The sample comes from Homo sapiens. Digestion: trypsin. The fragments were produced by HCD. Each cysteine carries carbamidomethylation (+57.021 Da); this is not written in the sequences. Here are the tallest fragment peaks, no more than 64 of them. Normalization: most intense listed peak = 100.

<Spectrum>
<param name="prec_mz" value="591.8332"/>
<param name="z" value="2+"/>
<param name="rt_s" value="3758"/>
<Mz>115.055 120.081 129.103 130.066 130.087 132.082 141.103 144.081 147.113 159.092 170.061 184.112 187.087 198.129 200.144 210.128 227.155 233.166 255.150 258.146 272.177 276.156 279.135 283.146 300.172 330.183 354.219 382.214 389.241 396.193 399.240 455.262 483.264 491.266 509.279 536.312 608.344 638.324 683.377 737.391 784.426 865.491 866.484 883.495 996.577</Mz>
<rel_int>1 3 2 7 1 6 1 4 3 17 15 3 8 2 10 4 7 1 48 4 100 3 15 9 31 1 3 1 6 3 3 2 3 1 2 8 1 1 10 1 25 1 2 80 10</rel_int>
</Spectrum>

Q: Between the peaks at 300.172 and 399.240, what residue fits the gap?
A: The spacing of 99.068 matches valine (V), whose residue mass is 99.068.

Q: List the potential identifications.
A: WIVTFFLEK 99%

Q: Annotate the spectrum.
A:
272.177 a2
883.495 y7
300.172 b2
784.426 y6
159.092 imm W
996.577 y8
683.377 y5
536.312 y4
389.241 y3
258.146 y2-H2O
147.113 y1
396.193 internal TFF
276.156 y2
399.240 b3
120.081 imm F
129.103 y1-H2O
509.279 internal TFFL
865.491 y7-H2O
130.087 y1-NH3

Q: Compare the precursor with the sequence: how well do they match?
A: Referenced to the computed m/z of 591.8315, the error is +2.8 ppm.

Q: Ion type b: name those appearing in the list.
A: b2 and b3.